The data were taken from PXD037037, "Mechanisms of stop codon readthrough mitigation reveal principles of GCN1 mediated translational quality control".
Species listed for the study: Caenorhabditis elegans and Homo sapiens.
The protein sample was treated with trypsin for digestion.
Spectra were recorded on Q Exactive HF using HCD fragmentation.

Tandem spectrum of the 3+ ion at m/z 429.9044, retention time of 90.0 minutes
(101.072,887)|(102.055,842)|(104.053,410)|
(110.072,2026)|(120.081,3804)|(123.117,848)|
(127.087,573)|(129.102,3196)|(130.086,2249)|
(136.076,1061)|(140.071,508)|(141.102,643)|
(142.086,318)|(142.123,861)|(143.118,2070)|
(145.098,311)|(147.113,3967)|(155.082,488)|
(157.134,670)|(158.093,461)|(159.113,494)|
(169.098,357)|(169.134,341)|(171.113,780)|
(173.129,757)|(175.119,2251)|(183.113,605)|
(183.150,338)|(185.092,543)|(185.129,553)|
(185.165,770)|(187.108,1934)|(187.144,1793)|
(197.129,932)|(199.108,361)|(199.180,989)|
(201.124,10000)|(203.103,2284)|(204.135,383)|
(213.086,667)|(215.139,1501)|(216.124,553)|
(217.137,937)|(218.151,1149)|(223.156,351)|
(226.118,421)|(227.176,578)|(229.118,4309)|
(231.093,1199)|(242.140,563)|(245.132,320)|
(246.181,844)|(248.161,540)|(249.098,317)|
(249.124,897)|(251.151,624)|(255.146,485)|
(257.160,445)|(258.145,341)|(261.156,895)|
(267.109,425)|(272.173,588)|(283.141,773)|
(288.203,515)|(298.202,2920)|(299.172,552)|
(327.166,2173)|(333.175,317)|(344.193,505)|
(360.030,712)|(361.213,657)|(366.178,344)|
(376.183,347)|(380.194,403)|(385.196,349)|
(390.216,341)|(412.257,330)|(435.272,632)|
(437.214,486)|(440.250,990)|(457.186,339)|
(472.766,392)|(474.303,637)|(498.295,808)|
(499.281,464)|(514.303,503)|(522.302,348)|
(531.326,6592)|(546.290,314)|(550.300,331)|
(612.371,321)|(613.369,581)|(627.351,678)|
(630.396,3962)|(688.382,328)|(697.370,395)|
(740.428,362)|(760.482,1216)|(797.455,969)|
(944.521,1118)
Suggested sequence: ITEFGLEHLTK
Reliability: 0.99
Theoretical neutral mass: 1286.6871 Da
Precursor mass error: +3.3 ppm
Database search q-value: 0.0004
From protein: ATP synthase subunit s, mitochondrial (C05C8.1, O16314)
Position in protein: 152-162
Organism: Caenorhabditis elegans
Measured neutral mass: 1286.691 Da
Peak assignments: 102.06 [imm E], 110.07 [imm H], 120.08 [imm F], 129.10 [y1-H2O], 130.09 [y1-NH3], 147.11 [y1], 187.14 [a2], 197.13 [b2-H2O], 215.14 [b2], 248.16 [y2], 380.19 [internal LEH], 437.21 [internal GLEH], 472.77 [y8++], 498.30 [y4], 627.35 [y5], 740.43 [y6], 797.46 [y7], 944.52 [y8]